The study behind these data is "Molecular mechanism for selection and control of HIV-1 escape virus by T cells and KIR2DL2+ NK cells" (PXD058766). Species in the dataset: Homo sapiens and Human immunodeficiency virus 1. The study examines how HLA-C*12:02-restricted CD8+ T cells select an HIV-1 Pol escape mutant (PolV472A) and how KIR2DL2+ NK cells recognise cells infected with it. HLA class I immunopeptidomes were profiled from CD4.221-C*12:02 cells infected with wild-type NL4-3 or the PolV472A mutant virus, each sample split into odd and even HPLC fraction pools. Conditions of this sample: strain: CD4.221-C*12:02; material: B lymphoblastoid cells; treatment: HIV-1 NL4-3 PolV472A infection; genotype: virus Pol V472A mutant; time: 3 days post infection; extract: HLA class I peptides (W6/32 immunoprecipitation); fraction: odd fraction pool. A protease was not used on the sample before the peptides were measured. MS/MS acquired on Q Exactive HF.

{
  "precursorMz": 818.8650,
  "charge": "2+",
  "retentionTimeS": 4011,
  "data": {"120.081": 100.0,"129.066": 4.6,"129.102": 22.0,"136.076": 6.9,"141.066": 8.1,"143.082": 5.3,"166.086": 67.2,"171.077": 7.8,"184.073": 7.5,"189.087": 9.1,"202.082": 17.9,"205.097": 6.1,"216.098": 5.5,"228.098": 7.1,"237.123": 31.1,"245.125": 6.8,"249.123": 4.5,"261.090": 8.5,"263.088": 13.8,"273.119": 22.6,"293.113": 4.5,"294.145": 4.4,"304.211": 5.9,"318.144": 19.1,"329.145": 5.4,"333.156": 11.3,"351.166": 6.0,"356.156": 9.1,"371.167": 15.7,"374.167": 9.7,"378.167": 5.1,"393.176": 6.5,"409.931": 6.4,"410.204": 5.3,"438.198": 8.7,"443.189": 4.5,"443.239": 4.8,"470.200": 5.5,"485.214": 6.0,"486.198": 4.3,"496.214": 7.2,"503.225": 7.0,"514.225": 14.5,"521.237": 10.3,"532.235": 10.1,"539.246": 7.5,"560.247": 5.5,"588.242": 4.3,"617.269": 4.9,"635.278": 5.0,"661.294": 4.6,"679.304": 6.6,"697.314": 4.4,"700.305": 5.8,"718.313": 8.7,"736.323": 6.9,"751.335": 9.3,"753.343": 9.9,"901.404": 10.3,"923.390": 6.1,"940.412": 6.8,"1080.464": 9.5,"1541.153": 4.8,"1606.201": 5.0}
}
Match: STFGQNTGFGTTSGGAF
Certainty: very high
Molecular formula: C71H101N19O26 | Theoretical neutral mass: 1635.7165 Da | Precursor mass error: -0.7 ppm | Bonds covered: 12 of 16 | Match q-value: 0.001 | Protein's organism: Homo sapiens | Residues the ladder does not order: S1-T2, F3-G4, G8-F9, G10-T11
Peak assignments:
ion	m/z
F immonium	120.081
internal GA	129.066
y1	166.086
b2-H2O	171.077
internal SGG-H2O	184.073
b2	189.087
internal SGG	202.082
internal FG	205.097
internal NT	216.098
y2	237.123
internal TF	249.123
internal NTG	273.119
y3	294.145
b3-H2O	318.144
y4-H2O	333.156
y4	351.166
b4	393.176
y5	438.198
b5-H2O	503.225
b5	521.237
y6	539.246
b6-H2O	617.269
b6	635.278
y8-H2O	679.304
y8	697.314
b7-H2O	718.313
b7	736.323
y10	901.404
b9-NH3	923.390
b9	940.412
b11-H2O	1080.464